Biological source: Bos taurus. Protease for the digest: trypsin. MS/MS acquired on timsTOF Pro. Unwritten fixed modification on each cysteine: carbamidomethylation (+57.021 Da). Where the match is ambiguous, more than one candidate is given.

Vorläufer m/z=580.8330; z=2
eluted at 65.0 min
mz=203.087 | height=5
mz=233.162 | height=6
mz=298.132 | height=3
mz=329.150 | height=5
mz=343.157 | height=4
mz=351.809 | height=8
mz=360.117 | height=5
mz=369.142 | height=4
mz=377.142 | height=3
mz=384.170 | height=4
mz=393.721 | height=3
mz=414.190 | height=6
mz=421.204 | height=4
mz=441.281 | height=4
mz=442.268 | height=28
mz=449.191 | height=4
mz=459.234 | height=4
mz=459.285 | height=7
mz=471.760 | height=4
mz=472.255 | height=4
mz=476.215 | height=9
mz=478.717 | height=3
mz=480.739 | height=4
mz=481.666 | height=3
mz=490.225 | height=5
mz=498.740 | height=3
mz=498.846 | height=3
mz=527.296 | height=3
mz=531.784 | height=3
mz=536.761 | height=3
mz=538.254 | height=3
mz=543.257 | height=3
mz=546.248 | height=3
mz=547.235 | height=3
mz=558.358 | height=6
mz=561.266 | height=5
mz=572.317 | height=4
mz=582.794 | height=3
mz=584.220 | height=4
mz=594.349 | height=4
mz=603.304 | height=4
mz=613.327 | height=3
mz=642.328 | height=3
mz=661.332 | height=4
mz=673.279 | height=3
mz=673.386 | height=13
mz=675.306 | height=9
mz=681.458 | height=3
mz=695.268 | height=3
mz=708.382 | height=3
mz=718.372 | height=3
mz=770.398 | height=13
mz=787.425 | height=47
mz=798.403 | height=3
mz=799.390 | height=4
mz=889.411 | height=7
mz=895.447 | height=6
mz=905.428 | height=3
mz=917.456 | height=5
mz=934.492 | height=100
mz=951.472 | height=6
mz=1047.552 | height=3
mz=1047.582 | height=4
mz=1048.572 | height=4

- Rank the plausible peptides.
  LLFNDVQALK
Confidence: 0.99

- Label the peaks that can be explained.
  343.157 = internal-DVQ; 377.142 = internal-FND; 441.281 = y(4)-H2O; 442.268 = y(4)-NH3; 459.234 = y(8)-NH3^2+; 459.285 = y(4); 490.225 = internal-LFND; 558.358 = y(5); 572.317 = parent-NH3^2+; 603.304 = b(5); 673.386 = y(6); 770.398 = y(7)-NH3; 787.425 = y(7); 917.456 = y(8)-NH3; 934.492 = y(8); 1047.582 = y(9)

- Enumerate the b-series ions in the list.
  b5.

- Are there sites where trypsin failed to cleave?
  Count: 0.